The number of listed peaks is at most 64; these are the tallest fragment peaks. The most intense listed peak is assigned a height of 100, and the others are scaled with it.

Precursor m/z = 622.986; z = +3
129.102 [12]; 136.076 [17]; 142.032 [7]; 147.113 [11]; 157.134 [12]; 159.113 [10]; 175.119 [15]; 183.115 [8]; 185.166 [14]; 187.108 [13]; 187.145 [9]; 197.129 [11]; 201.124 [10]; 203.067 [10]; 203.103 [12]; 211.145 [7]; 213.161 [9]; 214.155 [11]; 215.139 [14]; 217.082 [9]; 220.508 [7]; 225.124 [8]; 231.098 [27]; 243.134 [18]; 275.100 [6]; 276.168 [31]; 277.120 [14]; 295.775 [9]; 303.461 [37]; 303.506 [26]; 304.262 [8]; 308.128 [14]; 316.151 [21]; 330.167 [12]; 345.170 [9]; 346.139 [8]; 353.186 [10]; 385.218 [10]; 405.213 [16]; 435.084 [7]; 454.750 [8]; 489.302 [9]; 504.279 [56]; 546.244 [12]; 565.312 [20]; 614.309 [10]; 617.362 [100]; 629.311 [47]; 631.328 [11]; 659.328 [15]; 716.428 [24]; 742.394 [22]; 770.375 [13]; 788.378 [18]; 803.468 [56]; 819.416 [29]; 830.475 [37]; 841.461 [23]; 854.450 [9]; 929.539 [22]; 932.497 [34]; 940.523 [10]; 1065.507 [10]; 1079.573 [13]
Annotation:
y1 175.119
a2 203.103
b2 231.098
y2 276.168
int EVS 316.151
b3 330.167
y3 405.213
y4 504.279
b5 546.244
y5 617.362
a6 631.328
b6 659.328
y6 716.428
b7 788.378
y7 803.468
y8 932.497
y9 1079.573
Candidate: TEVSEIEFESVIVETR
Probability correct: 99%
PTMs: none; Intensity explained: 42%; Bond coverage: 13 of 15; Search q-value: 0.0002; Organism: Drosophila melanogaster; Precursor neutral mass: 1865.936 Da
Likely interfering peptide: QIQELIEAVVLPM(ox)THK (3+, m/z 622.35): y1 147.113, y3 385.218, y5 629.311, y6 742.394, y7 841.461

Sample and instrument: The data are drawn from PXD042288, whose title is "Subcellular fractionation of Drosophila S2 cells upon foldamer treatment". In terms of species, the sample is from Drosophila melanogaster. The sample: material: cultured cells; medium: Schneider's Drosophila medium; time: 48 h. Peptides were produced with trypsin as the protease. Acquired on Q Exactive HF with HCD.